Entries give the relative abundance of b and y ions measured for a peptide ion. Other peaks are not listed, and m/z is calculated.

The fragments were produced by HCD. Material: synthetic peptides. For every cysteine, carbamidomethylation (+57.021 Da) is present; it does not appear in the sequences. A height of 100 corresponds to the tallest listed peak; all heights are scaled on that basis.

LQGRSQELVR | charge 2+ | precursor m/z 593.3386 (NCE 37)
175.119 : 100 y_1
242.150 : 26 b_2
274.187 : 10 y_2
387.271 : 25 y_3
400.206 : 13 b_7²⁺
455.272 : 9 b_4
456.749 : 3 b_8²⁺
472.767 : 9 y_8²⁺
516.314 : 10 y_4
536.797 : 12 y_9²⁺
542.305 : 3 b_5
644.373 : 8 y_5
670.363 : 6 b_6
731.405 : 37 y_6
799.406 : 57 b_7
912.490 : 36 b_8
1011.558 : 22 b_9

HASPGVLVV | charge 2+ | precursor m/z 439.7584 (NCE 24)
118.086 : 10 y_1
209.103 : 1 b_2
217.155 : 20 y_2
275.143 : 5 b_6²⁺
296.135 : 4 b_3
331.685 : 26 b_7²⁺
381.219 : 5 b_8²⁺
450.210 : 4 b_5
549.278 : 53 b_6
662.362 : 100 b_7
761.430 : 14 b_8

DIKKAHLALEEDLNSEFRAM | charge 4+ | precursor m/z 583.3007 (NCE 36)
150.058 : 77 y_1
221.095 : 5 y_2
229.118 : 29 b_2
347.206 : 3 b_6²⁺
357.213 : 5 b_3
370.673 : 3 y_6²⁺
377.197 : 14 y_3
403.748 : 6 b_7²⁺
439.266 : 12 b_8²⁺
455.245 : 2 b_12³⁺
485.308 : 3 b_4
495.808 : 24 b_9²⁺
524.265 : 89 y_4
556.345 : 5 b_5
560.330 : 32 b_10²⁺
624.851 : 30 b_11²⁺
653.308 : 27 y_5
682.364 : 100 b_12²⁺
693.404 : 7 b_6
738.906 : 19 b_13²⁺
740.340 : 45 y_6
795.928 : 3 b_14²⁺
806.488 : 7 b_7
854.383 : 22 y_7
877.525 : 6 b_8
990.609 : 3 b_9

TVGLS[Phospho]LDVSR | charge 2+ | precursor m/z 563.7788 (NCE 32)
175.119 : 51 y_1
201.123 : 100 b_2
258.145 : 58 b_3
262.151 : 24 y_2
361.219 : 39 y_3
476.246 : 60 y_4
589.330 : 43 y_5
756.329 : 30 y_6
926.434 : 61 y_8

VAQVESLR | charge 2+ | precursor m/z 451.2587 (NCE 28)
171.113 : 45 b_2
175.119 : 30 y_1
252.642 : 2 y_4²⁺
288.203 : 5 y_2
299.171 : 28 b_3
302.177 : 3 y_5²⁺
366.206 : 11 y_6²⁺
375.235 : 26 y_3
398.240 : 3 b_4
401.725 : 5 y_7²⁺
504.278 : 66 y_4
603.346 : 100 y_5
731.405 : 100 y_6
802.442 : 53 y_7

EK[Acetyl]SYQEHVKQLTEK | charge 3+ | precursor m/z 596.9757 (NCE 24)
147.113 : 2 y_1
300.155 : 5 b_2
373.724 : 1 y_6²⁺
387.187 : 1 b_3
423.258 : 1 y_7²⁺
491.788 : 3 y_8²⁺
556.309 : 6 y_9²⁺
618.346 : 1 y_5
620.338 : 13 y_10²⁺
701.870 : 21 y_11²⁺
745.386 : 100 y_12²⁺
821.907 : 2 b_13²⁺
830.439 : 2 y_13²⁺

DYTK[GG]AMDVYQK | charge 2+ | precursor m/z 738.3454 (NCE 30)
147.113 : 24 y_1
275.171 : 14 y_2
279.098 : 26 b_2
380.145 : 7 b_3
438.235 : 30 y_3
537.303 : 28 y_4
548.776 : 14 y_8²⁺
599.300 : 41 y_9²⁺
622.283 : 6 b_4
652.330 : 22 y_5
680.832 : 8 y_10²⁺
693.320 : 6 b_5
783.371 : 41 y_6
824.361 : 5 b_6
854.408 : 100 y_7
939.388 : 4 b_7
1038.456 : 5 b_8
1096.546 : 35 y_8
1197.593 : 16 y_9

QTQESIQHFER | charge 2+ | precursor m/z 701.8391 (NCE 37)
175.119 : 64 y_1
230.114 : 35 b_2
304.162 : 29 y_2
358.172 : 5 b_3
358.677 : 2 y_5²⁺
415.219 : 3 y_6²⁺
451.230 : 57 y_3
458.735 : 7 y_7²⁺
487.215 : 2 b_4
523.257 : 3 y_8²⁺
550.262 : 2 b_9²⁺
574.247 : 1 b_5
588.289 : 100 y_4
637.810 : 2 y_10²⁺
716.347 : 84 y_5
829.432 : 38 y_6
916.464 : 95 y_7
1045.506 : 64 y_8
1173.565 : 43 y_9
1274.612 : 10 y_10

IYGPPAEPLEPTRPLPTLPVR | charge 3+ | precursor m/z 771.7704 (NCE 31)
175.119 : 6 y_1
277.155 : 7 b_2
334.176 : 5 b_3
371.240 : 2 y_3
623.885 : 15 y_11²⁺
682.425 : 2 y_6
688.406 : 2 y_12²⁺
728.361 : 1 b_7
744.948 : 2 y_13²⁺
793.475 : 83 y_14²⁺
816.443 : 2 b_15²⁺
857.996 : 15 y_15²⁺
892.561 : 4 y_8
893.515 : 19 y_16²⁺
942.041 : 100 y_17²⁺
990.568 : 15 y_18²⁺
1019.078 : 63 y_19²⁺
1100.610 : 10 y_20²⁺